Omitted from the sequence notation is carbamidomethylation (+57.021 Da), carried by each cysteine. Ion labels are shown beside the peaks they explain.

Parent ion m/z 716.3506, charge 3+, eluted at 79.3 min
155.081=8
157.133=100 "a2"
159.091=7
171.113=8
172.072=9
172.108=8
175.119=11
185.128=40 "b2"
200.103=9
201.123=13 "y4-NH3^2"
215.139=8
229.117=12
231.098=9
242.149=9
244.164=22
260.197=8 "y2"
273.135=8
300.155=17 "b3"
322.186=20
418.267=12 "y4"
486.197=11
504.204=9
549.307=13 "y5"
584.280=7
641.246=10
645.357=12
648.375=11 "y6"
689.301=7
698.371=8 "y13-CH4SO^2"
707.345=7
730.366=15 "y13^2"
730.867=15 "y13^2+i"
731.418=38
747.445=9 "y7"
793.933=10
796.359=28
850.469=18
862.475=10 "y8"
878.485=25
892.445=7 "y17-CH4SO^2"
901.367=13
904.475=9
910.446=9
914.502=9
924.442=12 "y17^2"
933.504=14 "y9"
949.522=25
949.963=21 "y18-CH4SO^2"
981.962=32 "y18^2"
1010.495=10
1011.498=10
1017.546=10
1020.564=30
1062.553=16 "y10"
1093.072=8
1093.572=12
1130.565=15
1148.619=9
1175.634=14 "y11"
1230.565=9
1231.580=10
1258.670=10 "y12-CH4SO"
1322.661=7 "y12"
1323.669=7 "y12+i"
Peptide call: ALDSSDVHM[Oxidation]IEADVVMGTLK, probability 0.99
Theoretical neutral mass: 2146.0286 Da; Explained intensity: 44%

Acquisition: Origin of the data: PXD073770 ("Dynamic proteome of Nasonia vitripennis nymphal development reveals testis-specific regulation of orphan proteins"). Species of origin: Nasonia vitripennis. The proteins were cleaved with trypsin. MS used: Q Exactive HF.